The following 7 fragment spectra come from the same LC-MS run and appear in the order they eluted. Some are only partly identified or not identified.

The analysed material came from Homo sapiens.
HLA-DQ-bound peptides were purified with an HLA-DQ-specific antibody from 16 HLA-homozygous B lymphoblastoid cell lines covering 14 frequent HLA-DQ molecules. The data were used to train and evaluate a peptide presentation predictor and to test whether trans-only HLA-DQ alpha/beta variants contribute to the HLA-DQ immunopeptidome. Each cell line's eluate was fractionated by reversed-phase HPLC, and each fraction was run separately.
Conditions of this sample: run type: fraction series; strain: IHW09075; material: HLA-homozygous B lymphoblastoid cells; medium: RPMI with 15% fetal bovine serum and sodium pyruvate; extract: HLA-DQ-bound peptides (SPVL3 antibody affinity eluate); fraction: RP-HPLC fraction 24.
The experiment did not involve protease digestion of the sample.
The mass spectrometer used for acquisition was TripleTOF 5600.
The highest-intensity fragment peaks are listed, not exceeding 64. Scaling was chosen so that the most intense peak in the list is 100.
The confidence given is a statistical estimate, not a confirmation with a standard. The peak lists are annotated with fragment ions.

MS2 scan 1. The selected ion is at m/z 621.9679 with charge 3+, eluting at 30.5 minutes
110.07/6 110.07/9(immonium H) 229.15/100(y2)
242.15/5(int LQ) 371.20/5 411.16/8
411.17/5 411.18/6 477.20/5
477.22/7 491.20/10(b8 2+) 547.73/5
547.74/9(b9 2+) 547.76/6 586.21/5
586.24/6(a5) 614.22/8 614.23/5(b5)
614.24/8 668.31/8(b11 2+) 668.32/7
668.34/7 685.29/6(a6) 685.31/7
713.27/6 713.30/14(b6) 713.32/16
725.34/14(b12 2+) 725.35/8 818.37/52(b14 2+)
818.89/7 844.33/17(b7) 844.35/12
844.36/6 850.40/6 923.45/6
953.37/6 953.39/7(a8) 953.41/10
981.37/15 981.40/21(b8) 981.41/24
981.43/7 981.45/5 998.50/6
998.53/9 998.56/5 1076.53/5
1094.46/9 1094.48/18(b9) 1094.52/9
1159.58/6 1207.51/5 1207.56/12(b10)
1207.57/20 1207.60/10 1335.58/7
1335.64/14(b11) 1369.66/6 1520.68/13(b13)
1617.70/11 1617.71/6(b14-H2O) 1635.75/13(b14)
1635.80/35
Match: MTEDHVMHLLQNADPL
Match confidence: 99%
Modified residues: none | Theoretical neutral mass: 1862.8655 Da | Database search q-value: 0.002 | Source protein: HLA class II histocompatibility antigen gamma chain (CD74, P04233) | Order not shown by the fragments: M1-H5, P15-L16

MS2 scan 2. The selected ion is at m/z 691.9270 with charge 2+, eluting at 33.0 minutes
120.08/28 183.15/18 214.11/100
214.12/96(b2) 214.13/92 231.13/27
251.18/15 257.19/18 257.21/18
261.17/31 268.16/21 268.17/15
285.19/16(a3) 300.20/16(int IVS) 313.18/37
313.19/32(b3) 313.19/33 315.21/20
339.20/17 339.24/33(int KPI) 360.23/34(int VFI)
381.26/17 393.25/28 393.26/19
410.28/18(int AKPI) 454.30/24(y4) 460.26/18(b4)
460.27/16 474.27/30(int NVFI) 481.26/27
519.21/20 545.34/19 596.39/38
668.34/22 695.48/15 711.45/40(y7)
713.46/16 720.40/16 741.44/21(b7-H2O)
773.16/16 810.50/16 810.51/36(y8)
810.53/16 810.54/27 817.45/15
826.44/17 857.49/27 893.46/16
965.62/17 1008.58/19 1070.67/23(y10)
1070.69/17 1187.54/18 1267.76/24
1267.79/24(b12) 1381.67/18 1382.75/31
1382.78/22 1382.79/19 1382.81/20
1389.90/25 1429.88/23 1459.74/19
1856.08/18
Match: VNVFIVSVAKPIP
Match confidence: 99%
Modified residues: none | Theoretical neutral mass: 1381.8333 Da | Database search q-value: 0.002 | Source protein: Cochlin (COCH, O43405) | Order not shown by the fragments: V1-N2, S7-A9, K10-I12

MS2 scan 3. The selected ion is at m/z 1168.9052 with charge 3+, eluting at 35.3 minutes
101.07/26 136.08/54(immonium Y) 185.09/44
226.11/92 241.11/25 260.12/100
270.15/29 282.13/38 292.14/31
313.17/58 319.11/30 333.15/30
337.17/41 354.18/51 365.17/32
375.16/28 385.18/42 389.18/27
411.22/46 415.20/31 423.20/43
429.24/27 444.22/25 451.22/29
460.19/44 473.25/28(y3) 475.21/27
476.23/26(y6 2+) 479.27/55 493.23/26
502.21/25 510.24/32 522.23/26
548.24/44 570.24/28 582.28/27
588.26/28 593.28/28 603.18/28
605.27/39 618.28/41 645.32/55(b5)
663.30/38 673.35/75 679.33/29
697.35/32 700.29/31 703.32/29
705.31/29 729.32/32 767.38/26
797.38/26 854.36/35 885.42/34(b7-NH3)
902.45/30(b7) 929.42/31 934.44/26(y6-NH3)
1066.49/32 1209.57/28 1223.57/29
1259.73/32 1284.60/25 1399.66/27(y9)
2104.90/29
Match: RDPFEKERYREWERKYREWYEKYY
Match confidence: 90%
Modified residues: none | Theoretical neutral mass: 3503.6800 Da | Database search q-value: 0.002 | Source protein: E3 ubiquitin-protein ligase RBBP6 (RBBP6, Q7Z6E9) | Order not shown by the fragments: R1-E5, K6-E7, R8-K15, Y16-E18, W19-E21, K22-Y24

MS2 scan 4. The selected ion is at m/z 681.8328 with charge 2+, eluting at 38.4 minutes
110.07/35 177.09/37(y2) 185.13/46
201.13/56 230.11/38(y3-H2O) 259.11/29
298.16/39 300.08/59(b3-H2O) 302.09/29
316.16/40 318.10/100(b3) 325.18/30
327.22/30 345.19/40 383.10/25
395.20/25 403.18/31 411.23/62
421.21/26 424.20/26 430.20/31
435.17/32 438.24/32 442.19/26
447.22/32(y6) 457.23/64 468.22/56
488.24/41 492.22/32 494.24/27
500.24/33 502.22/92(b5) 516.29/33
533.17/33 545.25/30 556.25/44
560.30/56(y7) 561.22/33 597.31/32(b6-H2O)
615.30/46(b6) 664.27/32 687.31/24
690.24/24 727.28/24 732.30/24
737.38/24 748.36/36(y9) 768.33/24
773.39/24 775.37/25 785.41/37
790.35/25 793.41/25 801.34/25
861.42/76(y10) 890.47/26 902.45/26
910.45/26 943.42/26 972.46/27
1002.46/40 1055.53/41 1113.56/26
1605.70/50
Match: DSDLALGMLAGAATG
Match confidence: 90%
Modified residues: none | Theoretical neutral mass: 1361.6497 Da | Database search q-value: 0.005 | Source protein: Pleckstrin homology domain-containing family B member 2 (PLEKHB2, Q96CS7) | Order not shown by the fragments: D1-D3, L4-A5, G7-M8, A10-A13, T14-G15

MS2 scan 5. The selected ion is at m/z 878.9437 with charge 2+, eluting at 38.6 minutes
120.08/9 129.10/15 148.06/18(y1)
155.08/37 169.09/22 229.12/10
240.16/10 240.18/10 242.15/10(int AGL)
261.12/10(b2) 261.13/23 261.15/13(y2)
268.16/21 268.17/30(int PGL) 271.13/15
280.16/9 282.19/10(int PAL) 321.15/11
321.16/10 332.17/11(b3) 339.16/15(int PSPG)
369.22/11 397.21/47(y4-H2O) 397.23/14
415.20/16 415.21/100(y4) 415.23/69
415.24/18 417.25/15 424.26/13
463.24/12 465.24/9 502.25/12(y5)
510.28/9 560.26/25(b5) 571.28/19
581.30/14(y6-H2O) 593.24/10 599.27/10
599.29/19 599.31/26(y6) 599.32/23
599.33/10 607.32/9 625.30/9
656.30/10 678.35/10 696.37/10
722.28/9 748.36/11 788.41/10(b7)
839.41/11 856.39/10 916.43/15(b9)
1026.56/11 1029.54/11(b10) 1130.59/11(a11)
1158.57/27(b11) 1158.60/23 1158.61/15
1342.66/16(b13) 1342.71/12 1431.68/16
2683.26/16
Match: YPALDLDAGLEPSPGLE
Match confidence: 99%
Modified residues: none | Theoretical neutral mass: 1755.8567 Da | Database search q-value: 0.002 | Source protein: Interleukin-21 receptor (IL21R, Q9HBE5) | Order not shown by the fragments: Y1-P2, L4-D5, L6-D7, A8-G9, P14-G15

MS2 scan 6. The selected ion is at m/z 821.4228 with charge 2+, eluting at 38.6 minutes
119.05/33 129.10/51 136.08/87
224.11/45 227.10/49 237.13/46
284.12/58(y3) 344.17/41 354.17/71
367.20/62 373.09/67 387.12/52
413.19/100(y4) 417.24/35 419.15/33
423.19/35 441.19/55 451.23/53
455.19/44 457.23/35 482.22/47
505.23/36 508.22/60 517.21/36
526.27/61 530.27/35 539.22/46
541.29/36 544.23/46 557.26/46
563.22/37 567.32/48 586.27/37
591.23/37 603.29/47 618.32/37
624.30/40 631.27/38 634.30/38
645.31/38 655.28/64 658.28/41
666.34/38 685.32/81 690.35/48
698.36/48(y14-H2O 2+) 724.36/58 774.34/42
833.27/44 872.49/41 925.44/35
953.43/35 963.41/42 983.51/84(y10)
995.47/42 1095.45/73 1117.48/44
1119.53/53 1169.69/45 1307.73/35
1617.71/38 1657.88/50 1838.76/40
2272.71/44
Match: DITDTLVAVTISEGAH
Match confidence: 60%
Other contenders: NLTNM[Oxidation]IPAEQPLSTP (10%); none of these (30%)

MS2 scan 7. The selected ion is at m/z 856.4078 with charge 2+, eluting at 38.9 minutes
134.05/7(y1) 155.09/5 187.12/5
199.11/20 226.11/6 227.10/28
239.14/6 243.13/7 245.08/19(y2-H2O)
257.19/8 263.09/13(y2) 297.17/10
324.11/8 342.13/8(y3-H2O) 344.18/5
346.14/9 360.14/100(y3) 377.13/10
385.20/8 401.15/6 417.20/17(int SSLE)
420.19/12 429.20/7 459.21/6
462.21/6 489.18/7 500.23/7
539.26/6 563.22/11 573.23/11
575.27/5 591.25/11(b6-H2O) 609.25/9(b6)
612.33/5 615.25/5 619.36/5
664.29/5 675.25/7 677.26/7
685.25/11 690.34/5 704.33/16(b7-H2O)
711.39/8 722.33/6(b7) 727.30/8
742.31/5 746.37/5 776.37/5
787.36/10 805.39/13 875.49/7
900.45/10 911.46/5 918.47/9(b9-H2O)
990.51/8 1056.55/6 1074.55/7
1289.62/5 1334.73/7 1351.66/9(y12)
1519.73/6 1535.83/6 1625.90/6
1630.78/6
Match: SGTDFTLTISSLEPED
Match confidence: 90%
Modified residues: none | Theoretical neutral mass: 1710.7836 Da | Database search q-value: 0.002 | Source protein: Immunoglobulin kappa variable 3-11 (IGKV3-11, P04433) | Order not shown by the fragments: S1-D4, F5-T6, T8-E13